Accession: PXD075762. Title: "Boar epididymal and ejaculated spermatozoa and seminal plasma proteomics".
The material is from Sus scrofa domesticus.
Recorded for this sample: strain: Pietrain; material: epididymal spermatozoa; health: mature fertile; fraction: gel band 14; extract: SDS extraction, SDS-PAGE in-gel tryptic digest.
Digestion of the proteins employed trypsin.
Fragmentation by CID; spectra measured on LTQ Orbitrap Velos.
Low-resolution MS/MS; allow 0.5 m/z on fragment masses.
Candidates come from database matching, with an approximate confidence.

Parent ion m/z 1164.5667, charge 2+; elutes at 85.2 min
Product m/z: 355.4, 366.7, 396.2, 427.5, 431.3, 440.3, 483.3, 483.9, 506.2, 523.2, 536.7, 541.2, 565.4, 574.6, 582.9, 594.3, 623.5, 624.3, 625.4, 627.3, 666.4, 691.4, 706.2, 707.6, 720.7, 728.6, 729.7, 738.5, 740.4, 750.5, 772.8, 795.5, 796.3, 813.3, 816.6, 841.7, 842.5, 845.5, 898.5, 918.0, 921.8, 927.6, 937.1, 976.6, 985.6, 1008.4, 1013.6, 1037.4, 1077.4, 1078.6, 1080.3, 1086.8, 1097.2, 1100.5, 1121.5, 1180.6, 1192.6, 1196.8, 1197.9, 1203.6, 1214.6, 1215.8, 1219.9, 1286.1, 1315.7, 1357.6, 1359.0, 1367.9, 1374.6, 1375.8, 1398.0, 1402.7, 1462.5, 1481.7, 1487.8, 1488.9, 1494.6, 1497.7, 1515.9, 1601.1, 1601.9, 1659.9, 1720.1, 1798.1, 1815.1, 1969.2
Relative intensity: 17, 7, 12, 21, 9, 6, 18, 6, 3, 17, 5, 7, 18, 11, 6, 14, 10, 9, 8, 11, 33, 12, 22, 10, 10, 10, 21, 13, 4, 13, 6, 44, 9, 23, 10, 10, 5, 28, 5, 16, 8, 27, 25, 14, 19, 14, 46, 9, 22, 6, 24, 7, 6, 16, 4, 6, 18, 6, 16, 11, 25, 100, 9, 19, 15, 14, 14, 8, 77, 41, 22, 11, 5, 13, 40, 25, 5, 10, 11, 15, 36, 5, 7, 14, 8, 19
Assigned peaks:
1374.6 y13
1013.6 y9
795.5 y7-H2O
1375.8 y13 iso1
1487.8 y14
666.4 y6
1214.6 y12
1488.9 y14 iso1
565.4 y5
1100.5 y10
1315.7 b13
1515.9 b15
1402.7 b14
841.7 y16-H2O++ or b8
1497.7 b15-H2O
1196.8 y12-H2O
898.5 y17-H2O++
Top candidate: TDVAQNVLLC[Carbamidomethyl]GGSSLFTGFEGR
Confidence: high
PTMs: carbamidomethylation on C10; Chemical formula: C100H158N28O34S; Theoretical neutral mass: 2327.1216 Da; Explained intensity: 31%; Bonds covered: 9 of 21; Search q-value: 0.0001; Organism: Sus scrofa; Neutral mass: 2327.119 Da; Residues the ladder does not order: T1-L8, G18-R22